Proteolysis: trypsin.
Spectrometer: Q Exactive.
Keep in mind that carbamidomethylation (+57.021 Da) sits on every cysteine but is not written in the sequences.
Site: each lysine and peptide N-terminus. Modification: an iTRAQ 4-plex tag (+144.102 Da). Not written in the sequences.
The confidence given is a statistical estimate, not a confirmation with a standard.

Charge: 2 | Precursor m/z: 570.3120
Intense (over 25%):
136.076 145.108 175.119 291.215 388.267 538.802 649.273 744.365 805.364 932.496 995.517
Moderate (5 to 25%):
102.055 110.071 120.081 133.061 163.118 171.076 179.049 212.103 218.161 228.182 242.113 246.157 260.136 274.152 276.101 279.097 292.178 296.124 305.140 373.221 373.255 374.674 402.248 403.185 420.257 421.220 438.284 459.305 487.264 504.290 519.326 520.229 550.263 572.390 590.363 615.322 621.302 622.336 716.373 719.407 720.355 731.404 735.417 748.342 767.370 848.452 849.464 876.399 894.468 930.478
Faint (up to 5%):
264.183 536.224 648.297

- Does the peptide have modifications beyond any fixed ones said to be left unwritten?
  None.

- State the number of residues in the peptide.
  Length: 7 residues.

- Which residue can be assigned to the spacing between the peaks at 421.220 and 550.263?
  The distance between the peaks is 129.043, which fits the residue mass of glutamate (E), 129.043.

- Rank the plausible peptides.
  * FEEAVEK - 99%

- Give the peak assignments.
  y1+ (291.215); y2+ (420.257); y3+ (519.326); y4+ (590.363); y5+ (719.407); y6+ (848.452); b1+ (292.178); b2+ (421.220); b3+ (550.263); b4+ (621.302); y2-H2O+ (402.248); a1+ (264.183); E immonium (102.055); F immonium (120.081); tag ion (145.108)

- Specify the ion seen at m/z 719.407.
  The peak at m/z 719.407 belongs to y5+, i.e. the last 5 residues (EAVEK), charge 1+.

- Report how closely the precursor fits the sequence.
  Computed m/z 570.3130, giving -1.7 ppm error.